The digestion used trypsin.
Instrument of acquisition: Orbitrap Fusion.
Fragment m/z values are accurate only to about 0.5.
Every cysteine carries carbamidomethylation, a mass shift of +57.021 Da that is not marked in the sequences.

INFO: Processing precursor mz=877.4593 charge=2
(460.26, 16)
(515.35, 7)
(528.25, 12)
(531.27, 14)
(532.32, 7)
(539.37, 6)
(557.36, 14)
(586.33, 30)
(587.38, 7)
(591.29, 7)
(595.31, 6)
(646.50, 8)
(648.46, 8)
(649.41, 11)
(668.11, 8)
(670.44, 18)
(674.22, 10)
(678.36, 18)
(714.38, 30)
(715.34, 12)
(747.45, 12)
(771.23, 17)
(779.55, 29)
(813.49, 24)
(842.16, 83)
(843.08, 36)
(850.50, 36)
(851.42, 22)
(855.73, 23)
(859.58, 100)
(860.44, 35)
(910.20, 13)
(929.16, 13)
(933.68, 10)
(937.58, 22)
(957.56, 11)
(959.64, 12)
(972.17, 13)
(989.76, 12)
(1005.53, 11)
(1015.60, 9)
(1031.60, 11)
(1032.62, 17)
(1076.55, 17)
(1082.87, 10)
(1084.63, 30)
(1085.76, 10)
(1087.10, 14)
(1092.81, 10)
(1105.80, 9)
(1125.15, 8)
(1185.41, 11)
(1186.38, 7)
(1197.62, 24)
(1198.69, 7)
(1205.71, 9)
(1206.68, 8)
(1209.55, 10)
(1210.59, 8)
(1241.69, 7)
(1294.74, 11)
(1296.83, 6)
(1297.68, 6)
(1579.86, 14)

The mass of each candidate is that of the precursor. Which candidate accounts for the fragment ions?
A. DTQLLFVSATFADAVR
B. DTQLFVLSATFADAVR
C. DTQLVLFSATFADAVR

Which one? C, DTQLVLFSATFADAVR. Matched b and y ions: 11 for A, 11 for B and 15 for C.

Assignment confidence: 0.99
Fragment annotation: y4 (460.26); y5 (531.27); y5 13C (532.32); b5-18 (539.37); b5 (557.36); b6 (670.44); y6 (678.36); y7 (779.55); y8 (850.50); y8 13C (851.42); y9 (937.58); b9-18 (957.56); b10 (1076.55); y10 (1084.63); y10 13C (1085.76); y11 (1197.62); y11 13C (1198.69); b11-18 (1205.71); b12 (1294.74); y12 (1296.83); y12 13C (1297.68); b15 (1579.86)